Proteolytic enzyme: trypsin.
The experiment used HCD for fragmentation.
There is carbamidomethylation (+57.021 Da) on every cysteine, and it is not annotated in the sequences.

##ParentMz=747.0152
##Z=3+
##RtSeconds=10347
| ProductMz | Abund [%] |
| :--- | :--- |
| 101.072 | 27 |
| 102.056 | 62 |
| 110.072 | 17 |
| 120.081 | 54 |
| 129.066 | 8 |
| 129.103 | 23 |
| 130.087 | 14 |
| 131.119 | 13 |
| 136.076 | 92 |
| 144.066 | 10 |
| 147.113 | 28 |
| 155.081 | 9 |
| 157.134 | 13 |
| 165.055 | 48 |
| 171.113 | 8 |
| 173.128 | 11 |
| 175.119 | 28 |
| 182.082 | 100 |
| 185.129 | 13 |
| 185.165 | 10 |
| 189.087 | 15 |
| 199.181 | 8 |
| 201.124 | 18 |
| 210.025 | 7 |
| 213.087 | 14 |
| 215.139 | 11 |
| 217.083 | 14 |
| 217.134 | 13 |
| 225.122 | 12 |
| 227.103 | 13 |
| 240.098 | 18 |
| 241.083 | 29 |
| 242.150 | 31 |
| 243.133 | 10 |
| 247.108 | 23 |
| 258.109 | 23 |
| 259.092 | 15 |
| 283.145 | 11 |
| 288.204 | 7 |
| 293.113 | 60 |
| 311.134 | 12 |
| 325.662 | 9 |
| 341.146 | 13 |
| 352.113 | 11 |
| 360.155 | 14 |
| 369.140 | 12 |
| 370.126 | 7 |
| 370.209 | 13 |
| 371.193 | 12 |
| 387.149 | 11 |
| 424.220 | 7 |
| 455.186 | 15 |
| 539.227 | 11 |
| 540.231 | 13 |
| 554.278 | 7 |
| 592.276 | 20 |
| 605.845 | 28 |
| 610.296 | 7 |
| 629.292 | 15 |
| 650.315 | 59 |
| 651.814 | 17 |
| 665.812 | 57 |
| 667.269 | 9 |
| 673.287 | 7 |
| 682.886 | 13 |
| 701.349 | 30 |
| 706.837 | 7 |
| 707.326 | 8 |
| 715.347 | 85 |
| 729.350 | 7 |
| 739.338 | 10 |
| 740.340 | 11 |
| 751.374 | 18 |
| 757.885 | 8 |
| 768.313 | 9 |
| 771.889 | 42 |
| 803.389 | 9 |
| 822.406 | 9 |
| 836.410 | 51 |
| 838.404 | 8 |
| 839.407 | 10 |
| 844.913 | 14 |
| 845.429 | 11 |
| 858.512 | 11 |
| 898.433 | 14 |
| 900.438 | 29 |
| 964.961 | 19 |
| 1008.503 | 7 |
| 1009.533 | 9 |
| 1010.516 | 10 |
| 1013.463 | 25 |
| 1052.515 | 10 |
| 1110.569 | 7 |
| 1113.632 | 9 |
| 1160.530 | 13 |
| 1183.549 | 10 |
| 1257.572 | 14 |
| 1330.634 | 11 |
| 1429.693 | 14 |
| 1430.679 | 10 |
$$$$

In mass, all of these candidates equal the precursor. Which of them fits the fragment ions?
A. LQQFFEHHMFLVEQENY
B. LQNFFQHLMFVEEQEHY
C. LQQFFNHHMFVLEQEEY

C, which is LQQFFNHHMFVLEQEEY.

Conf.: confident, 99%
What each peak is: {"y1": 182.08, "Imm-Y": 136.08, "b11^2": 715.35, "Imm-E": 102.06, "y2-H2O": 293.11, "b10^2": 665.81, "Imm-F": 120.08, "b13^2": 836.41, "b12^2": 771.89, "b2": 242.15, "b14^2": 900.44, "Imm-Q": 101.07, "b9^2": 592.28, "b15^2": 964.96, "Imm-H": 110.07, "b11": 1429.69, "b3": 370.21, "int LEQ": 371.19, "int EQE-H2O": 369.14, "b2-NH3": 225.12, "int EQE": 387.15, "b8": 1052.52, "b9": 1183.55, "b11-NH3^2": 706.84}